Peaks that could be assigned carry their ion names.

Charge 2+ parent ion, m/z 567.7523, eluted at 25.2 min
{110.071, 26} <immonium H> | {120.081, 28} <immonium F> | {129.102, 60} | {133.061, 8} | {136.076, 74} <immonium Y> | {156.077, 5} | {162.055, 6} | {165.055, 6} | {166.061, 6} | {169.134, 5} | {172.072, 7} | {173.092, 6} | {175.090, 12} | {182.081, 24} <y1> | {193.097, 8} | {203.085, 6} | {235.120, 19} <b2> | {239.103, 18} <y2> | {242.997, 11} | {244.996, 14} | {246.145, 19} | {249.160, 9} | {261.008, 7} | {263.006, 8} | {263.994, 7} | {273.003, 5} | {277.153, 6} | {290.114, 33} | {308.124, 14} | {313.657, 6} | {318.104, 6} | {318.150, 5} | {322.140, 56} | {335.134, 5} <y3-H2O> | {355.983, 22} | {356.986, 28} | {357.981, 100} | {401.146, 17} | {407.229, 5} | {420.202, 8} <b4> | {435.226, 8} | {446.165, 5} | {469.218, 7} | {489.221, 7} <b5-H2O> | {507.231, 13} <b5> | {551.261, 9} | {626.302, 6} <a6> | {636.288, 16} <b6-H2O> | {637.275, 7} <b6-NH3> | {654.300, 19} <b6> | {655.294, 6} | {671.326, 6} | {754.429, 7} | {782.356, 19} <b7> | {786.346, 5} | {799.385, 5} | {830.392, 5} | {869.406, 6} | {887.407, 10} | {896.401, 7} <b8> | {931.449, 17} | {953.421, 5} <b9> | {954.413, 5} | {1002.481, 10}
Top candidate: PHGQSFQNGY, probability 99%
Precursor mass error: +0.9 ppm | Backbone bonds with an ion: 7 of 9 | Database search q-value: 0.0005 | Protein: Calpain-1 catalytic subunit (CAPN1, P07384) | Location: 136-145 | Species: Homo sapiens | Observed mass: 1133.490 Da | Order not shown by the fragments: P1-H2, G3-Q4
Likely interfering peptide: MATNRPDTLD, charge 2, m/z 567.27; its peaks: b2 = 203.085, b6 = 671.326, b8 = 887.407, y8 = 931.449, y9 = 1002.481

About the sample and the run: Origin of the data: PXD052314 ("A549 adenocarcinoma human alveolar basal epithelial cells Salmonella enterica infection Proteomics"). The study's record names Escherichia coli and Homo sapiens. Conditions of this sample: strain: A549; material: cells. Protease: none. Note that the data were acquired on Orbitrap Exploris 480 with HCD fragmentation.